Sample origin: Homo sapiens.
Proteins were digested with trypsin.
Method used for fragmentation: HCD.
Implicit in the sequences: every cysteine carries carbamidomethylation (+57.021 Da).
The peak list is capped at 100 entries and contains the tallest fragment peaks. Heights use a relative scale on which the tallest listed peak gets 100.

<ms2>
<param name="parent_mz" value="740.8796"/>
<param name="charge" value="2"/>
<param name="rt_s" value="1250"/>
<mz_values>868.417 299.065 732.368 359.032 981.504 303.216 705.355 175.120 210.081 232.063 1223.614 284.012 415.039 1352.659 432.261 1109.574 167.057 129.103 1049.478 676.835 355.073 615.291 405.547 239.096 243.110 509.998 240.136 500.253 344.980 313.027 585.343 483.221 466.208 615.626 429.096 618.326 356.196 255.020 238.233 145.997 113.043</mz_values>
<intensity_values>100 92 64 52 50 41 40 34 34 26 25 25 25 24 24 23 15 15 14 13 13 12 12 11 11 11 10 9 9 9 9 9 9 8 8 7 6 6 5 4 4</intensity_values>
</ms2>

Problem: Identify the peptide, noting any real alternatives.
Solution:
  KENQIYSADEKR	near certain, 99%

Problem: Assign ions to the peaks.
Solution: 175.120 -> y1 | 240.136 -> b2-18 | 243.110 -> internal NQ | 303.216 -> y2 | 356.196 -> internal NQI | 432.261 -> y3 | 483.221 -> b4-17 | 500.253 -> b4 | 618.326 -> y5 | 676.835 -> y11^2+ | 705.355 -> y6 | 732.368 -> precursor-17^2+ | 868.417 -> y7 | 981.504 -> y8 | 1049.478 -> b9 | 1109.574 -> y9 | 1223.614 -> y10 | 1352.659 -> y11

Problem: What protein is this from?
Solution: NKAP-like protein (NKAPL, Q5M9Q1), residues 356 to 367 (not unique: other genes encoding it, 1).

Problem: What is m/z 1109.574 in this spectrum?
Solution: The peak at m/z 1109.574 belongs to y9, i.e. the last 9 residues (QIYSADEKR), charge 1+.